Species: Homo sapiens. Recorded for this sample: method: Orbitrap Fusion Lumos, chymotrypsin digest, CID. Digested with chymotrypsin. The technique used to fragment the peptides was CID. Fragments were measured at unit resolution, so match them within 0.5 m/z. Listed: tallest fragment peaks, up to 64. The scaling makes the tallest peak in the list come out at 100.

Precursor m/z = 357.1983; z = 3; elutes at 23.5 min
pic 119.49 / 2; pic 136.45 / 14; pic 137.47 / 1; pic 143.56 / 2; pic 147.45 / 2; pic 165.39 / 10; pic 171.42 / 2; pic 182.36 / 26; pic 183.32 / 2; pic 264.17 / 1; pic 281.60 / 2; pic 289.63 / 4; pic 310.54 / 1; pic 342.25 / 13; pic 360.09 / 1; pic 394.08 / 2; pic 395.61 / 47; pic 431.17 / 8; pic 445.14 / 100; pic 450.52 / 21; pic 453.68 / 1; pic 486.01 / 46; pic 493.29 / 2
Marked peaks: {"y1": 182.36, "y7(2+)": 450.52, "y8(2+)": 486.01, "b2": 171.42, "b5(2+)": 289.63, "b7(2+)": 395.61, "b8(2+)": 445.14, "immonium Y": 136.45}
Peptide: VALHRPDVY
How sure: secure
Chemical formula: C49H76N14O13 | Calculated monoisotopic mass: 1068.5716 Da | Intensity explained: 84% | Backbone bonds with an ion: 5 of 8 | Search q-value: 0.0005 | Cleavage: one end was not made by the enzyme